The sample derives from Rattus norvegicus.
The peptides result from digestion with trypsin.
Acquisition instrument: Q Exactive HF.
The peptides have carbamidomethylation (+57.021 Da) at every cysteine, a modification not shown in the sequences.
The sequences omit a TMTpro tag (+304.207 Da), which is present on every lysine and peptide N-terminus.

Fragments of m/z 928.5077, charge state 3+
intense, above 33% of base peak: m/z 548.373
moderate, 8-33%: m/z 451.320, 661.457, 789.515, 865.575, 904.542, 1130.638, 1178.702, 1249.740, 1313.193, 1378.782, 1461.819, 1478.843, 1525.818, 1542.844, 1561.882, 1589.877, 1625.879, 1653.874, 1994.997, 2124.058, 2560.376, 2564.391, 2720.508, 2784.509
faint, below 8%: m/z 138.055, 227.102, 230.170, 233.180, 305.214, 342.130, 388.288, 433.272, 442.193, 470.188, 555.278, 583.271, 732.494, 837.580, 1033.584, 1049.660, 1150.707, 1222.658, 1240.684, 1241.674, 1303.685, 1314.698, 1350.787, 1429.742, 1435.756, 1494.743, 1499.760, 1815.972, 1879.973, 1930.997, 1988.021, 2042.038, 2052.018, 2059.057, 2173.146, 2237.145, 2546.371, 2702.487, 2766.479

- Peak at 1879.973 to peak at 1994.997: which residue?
  Taking the difference yields 115.024, in agreement with aspartate (D), residue mass 115.027.

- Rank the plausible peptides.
  QKPSEAEM(ox)QPEDGALPK (99%)

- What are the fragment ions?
  227.102 is internal PE; 305.214 is intact tag; 342.130 is internal PED; 433.272 is b1; 451.320 is y1; 470.188 is internal QPED; 548.373 is y2; 583.271 is internal PEDGAL; 661.457 is y3; 732.494 is y4; 789.515 is y5; 837.580 is a2; 865.575 is b2; 904.542 is y6; 1033.584 is y7; 1049.660 is b4; 1130.638 is y8; 1150.707 is a5; 1178.702 is b5; 1240.684 is y9-H2O; 1241.674 is y9-NH3; 1249.740 is b6; 1350.787 is a7; 1378.782 is b7; 1461.819 is b8-CH4SO; 1525.818 is b8; 1589.877 is b9-CH4SO; 1625.879 is a9; 1653.874 is b9; 1815.972 is b11-CH4SO; 1879.973 is b11; 1930.997 is b12-CH4SO; 1988.021 is b13-CH4SO; 1994.997 is b12; 2052.018 is b13; 2059.057 is b14-CH4SO

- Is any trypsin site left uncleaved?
  Zero missed sites.

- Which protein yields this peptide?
  A-kinase anchor protein 5 (Akap5, P24587), residues 96 to 112.

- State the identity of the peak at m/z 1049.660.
  The ion at m/z 1049.660 is b4, corresponding to the first 4 residues (QKPS), charge 1+.

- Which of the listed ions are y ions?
  y1, y2, y3, y4, y5, y6, y7 and y8.